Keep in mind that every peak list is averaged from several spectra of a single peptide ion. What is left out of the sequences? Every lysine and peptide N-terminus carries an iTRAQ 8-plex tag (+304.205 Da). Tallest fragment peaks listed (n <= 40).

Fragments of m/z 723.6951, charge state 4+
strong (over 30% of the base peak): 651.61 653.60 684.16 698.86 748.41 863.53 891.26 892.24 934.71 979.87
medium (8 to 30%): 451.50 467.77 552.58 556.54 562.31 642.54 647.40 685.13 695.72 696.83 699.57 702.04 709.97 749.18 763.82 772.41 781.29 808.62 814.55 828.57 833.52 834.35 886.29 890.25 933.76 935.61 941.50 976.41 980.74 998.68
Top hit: VVEPVIGLDGIEKPSVVTK
Chance of being right: 0.99
Modified residues: only the fixed ones
Molecular formula: C111[13C]21H227N30[15N]3O37
Matched intensity: 49%
Bond coverage: 12 of 18
Protein match: Dihydrolipoyllysine-residue acetyltransferase component 1 of pyruvate dehydrogenase complex, mitochondrial (LTA3, Q0WQF7)
Residues: 583-601
Organism: Arabidopsis thaliana
What each peak is: b(13)^2+ 979.87, y(6) 934.71, y(11)^2+ 891.26, y(7)^2+ 684.16, y(3) 651.61, b(11)^2+ 698.86, y(2) 552.58, b(10)^2+ 642.54, y(6) iso1 935.61, y(1) 451.50, b(6) 941.50, b(7) 998.68, b(5) 828.57, y(10)^2+ 833.52, b(12)^2+ 763.82, y(13)^2+ 976.41

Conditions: Species: Arabidopsis thaliana. Fragmentation method: CID. Fragments were measured at unit resolution, so match them within 0.5 m/z.